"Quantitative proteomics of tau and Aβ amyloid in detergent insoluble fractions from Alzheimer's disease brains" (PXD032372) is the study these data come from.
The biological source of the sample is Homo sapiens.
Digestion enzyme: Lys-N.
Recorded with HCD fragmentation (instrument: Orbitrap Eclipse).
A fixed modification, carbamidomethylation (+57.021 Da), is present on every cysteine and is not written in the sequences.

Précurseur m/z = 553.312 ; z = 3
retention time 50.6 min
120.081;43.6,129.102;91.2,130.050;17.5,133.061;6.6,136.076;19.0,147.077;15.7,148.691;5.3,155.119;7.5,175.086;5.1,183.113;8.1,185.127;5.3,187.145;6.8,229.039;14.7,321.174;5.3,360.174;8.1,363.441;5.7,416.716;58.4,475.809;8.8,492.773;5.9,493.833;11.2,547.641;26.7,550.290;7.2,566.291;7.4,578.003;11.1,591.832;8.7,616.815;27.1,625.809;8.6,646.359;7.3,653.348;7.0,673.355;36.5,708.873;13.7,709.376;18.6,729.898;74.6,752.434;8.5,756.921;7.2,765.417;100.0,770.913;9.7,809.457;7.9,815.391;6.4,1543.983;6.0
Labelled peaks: 183.113 = b2-NH3; 185.127 = internal AL; 416.716 = y7++; 547.641 = prec-NH3+++; 566.291 = y10++; 616.815 = y11++; 673.355 = y12++; 729.898 = y13++; 765.417 = y14++
Best candidate: KALLTLADGRRDESL (fairly confident)
Chemical formula: C70H124N22O24; Calculated monoisotopic mass: 1656.9159 Da; Bonds covered: 6 of 14; Taxon: Homo sapiens; Order not shown by the fragments: L6-D8, G9-L15